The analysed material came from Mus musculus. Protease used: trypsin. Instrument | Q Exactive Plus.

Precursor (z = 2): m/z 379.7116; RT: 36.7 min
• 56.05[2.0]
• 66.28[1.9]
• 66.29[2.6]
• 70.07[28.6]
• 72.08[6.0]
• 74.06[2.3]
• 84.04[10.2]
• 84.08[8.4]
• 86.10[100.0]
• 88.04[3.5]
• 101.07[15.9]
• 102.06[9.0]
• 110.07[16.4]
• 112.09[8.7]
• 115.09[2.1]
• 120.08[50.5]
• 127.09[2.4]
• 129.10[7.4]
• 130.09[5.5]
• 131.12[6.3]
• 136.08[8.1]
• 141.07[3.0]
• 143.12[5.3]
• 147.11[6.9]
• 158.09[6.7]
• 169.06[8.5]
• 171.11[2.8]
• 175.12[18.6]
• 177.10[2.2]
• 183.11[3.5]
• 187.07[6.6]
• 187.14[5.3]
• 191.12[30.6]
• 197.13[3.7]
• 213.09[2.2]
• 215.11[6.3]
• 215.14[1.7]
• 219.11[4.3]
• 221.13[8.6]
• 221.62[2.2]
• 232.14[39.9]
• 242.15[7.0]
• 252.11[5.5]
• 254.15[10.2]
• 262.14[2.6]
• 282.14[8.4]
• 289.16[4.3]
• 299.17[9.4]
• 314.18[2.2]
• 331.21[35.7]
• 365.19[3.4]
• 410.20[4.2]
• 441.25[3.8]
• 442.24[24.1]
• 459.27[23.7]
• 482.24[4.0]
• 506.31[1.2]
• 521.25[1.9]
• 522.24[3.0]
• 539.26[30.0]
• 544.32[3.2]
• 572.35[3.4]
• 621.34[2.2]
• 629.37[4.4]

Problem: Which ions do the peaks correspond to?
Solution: 175.12 = y1 +R; 232.14 = y2 +G; 331.21 = y3 +V; 459.27 = y4 +Q; 572.35 = y5 +L; 629.37 = y6 +G; 187.07 = b2 +EG; 158.09 = y1-NH3; 215.11 = y2-NH3; 314.18 = y3-NH3; 441.25 = y4-H2O; 442.24 = y4-NH3; 221.62 = y4-NH3²⁺; 169.06 = b2-H2O; 282.14 = b3-H2O; 410.20 = b4-H2O; 102.06 = a1; 143.12 = int(GL-CO); 171.11 = int(GL); 242.15 = int(LQ); 299.17 = int(GLQ); 72.08 = imm V; 84.04 = imm E-H2O; 86.10 = imm L/I; 101.07 = imm Q; 112.09 = imm R-NH3

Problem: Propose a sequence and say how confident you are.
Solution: {"EGLQVGR": "very strong"}

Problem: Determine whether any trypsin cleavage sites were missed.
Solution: No.

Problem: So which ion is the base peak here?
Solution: m/z 86.10 represents imm L/I, namely the immonium ion of leucine or isoleucine.

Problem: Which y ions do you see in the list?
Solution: y1, y2, y3, y4, y5 and y6.

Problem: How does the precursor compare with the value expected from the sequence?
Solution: Expected m/z 379.7114; deviation +0.5 ppm.